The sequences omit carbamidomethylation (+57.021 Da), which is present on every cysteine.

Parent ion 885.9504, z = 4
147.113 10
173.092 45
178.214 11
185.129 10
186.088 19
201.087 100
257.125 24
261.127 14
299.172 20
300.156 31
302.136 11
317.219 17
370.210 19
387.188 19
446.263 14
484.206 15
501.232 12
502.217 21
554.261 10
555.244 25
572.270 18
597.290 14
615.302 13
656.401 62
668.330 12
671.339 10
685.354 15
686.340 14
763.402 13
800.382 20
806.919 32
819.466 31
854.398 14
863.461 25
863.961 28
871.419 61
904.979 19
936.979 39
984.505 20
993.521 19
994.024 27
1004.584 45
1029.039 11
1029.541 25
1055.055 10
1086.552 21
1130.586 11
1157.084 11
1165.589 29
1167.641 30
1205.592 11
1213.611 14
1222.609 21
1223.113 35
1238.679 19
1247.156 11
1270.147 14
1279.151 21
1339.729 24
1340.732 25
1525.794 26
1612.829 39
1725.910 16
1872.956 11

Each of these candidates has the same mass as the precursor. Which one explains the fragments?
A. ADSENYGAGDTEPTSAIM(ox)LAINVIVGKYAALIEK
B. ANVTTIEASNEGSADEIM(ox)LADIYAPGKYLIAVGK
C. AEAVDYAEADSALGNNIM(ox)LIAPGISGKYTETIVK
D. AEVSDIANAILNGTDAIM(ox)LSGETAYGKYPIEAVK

D fits best.

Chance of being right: 99%
Explained peaks:
* 147.113 = y_1
* 173.092 = a_2
* 185.129 = IA internal
* 186.088 = AN internal
* 201.087 = b_2
* 257.125 = ANA internal
* 261.127 = IM(ox) internal
* 299.172 = IAN internal
* 300.156 = b_3
* 302.136 = VSD internal
* 317.219 = y_3
* 370.210 = IANA internal
* 387.188 = b_4
* 446.263 = y_4
* 484.206 = b_5-18
* 502.217 = b_5
* 597.290 = b_6-18
* 615.302 = b_6
* 656.401 = y_6
* 668.330 = b_7-18
* 686.340 = b_7
* 763.402 = y_14^2
* 800.382 = b_8
* 806.919 = y_15^2
* 819.466 = y_7
* 854.398 = b_9-17
* 863.461 = y_16^2
* 863.961 = y_16^2 isotope
* 871.419 = b_9
* 904.979 = y_17-64^2
* 936.979 = y_17^2
* 984.505 = b_10
* 993.521 = y_18^2
* 994.024 = y_18^2 isotope
* 1004.584 = y_9
* 1029.039 = y_19^2
* 1029.541 = y_19^2 isotope
* 1086.552 = y_20^2
* 1157.084 = y_22-17^2
* 1165.589 = y_22^2
* 1167.641 = y_10
* 1213.611 = y_23-18^2
* 1222.609 = y_23^2
* 1223.113 = y_23^2 isotope
* 1238.679 = y_11
* 1247.156 = y_24-64^2
* 1270.147 = y_24-18^2
* 1279.151 = y_24^2
* 1339.729 = y_12
* 1340.732 = y_12 isotope
* 1525.794 = y_14
* 1612.829 = y_15
* 1725.910 = y_16
* 1872.956 = y_17